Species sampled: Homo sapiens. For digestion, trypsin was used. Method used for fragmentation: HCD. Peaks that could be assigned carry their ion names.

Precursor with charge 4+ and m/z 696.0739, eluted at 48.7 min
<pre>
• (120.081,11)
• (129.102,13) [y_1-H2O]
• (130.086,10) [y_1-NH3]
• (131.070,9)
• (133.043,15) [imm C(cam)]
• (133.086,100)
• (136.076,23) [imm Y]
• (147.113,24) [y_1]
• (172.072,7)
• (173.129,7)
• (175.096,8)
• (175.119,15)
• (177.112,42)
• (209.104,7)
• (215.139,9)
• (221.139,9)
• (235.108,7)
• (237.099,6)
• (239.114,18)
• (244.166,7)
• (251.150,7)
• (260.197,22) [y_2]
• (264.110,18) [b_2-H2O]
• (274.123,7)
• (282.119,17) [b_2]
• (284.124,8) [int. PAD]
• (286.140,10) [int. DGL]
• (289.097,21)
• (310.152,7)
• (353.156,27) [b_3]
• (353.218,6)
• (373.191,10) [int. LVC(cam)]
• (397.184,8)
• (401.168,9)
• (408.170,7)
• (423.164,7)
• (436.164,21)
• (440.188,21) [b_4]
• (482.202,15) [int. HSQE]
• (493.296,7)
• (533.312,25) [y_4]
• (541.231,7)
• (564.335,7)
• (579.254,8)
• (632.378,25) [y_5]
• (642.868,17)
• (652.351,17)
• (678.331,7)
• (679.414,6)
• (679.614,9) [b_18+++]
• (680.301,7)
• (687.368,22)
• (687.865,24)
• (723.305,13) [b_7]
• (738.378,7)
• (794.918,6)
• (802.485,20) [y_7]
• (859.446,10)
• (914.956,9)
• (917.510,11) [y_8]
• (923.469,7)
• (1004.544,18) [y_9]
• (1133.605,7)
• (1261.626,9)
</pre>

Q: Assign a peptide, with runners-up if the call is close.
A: (carb)-THASPADLC(cam)HYHSQESDGLVC(cam)LLK
Certainty: 99%